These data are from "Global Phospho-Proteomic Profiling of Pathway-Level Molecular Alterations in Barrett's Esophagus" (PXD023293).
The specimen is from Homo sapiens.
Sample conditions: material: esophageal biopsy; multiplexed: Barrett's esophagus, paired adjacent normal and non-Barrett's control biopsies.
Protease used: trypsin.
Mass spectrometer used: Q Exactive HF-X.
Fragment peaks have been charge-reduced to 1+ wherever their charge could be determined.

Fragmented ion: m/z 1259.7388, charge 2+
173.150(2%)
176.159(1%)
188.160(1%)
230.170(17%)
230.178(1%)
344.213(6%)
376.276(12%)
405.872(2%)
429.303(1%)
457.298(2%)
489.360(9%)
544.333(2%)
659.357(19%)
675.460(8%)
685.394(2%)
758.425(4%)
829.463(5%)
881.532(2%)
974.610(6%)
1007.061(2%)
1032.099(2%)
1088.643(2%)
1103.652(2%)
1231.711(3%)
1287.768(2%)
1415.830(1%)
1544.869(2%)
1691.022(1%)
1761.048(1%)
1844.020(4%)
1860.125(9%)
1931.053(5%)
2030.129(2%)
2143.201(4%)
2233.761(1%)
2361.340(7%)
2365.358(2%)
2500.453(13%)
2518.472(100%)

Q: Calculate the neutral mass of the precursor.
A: Result 2517.463 Da; calc: (m/z − 1.00728) × 2.

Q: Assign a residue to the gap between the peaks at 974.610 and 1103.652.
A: Observed difference: 129.042. Matching residue: glutamate (E). Residue mass: 129.043.

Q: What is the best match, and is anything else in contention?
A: [+229.1629]-NLSDVATK[+229.1629]QEGLESVLK[+229.1629]
Match confidence: 99%

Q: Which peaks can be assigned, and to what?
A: 230.170 = cleaved tag; 344.213 = b1; 376.276 = y1; 429.303 = a2; 457.298 = b2; 489.360 = y2; 544.333 = b3; 659.357 = b4; 675.460 = y4; 758.425 = b5; 829.463 = b6; 974.610 = y7; 1103.652 = y8; 1231.711 = y9; 1287.768 = b8; 1415.830 = b9; 1544.869 = b10; 1761.048 = y12; 1844.020 = b13; 1860.125 = y13; 1931.053 = b14; 2030.129 = b15; 2143.201 = b16; 2518.472 = p

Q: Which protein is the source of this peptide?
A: Junction plakoglobin (JUP, P14923), residues 378 to 394.